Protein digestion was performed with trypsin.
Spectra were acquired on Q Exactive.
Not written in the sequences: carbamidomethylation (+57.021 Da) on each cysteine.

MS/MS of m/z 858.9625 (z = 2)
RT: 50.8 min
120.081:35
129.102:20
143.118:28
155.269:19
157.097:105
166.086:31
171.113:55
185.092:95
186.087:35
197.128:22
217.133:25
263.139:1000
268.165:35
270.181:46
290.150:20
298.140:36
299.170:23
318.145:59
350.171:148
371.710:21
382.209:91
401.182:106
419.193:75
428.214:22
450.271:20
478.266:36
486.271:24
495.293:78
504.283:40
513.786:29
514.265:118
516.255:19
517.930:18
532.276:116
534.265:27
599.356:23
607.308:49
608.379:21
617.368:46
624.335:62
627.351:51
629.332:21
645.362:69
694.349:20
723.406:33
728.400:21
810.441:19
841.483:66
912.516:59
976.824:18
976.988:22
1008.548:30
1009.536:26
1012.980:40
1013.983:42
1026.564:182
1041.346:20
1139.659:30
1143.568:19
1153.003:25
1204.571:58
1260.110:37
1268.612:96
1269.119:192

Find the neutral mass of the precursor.
Neutral mass = 2 × (m/z − 1.00728) = 1715.910 Da.

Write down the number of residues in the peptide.
Residues: 16.

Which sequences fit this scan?
IPGYTIPVANIEVSPF
Match probability: 0.99

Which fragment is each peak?
y(2): 263.14
b(10): 1026.56
y(3): 350.17
b(5)-18: 514.27
b(5): 532.28
int(SP-28): 157.10
int(SP): 185.09
int(PVAN): 382.21
int(PVANI): 495.29
int(PGYT): 419.19
b(6): 645.36
b(8): 841.48
int(PVANIE): 624.34
int(PGY): 318.15
b(9): 912.52
int(VA): 171.11
b(6)-18: 627.35
a(6): 617.37
a(5): 504.28
immonium F: 120.08
b(3): 268.17
int(AN): 186.09
y(1): 166.09
b(10)-18: 1008.55
int(VA-28): 143.12
b(10)-17: 1009.54
int(ANI): 299.17
int(ANIE): 428.21
int(PV): 197.13
int(PGYTIP): 629.33

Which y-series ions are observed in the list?
y1, y2 and y3.

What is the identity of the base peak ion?
Ion y(2) is the peak at m/z 263.139: the last 2 residues (PF), charge 1+.

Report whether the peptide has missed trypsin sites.
No, none.

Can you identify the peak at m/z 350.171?
m/z 350.171 is y(3): the last 3 residues (SPF), charge 1+.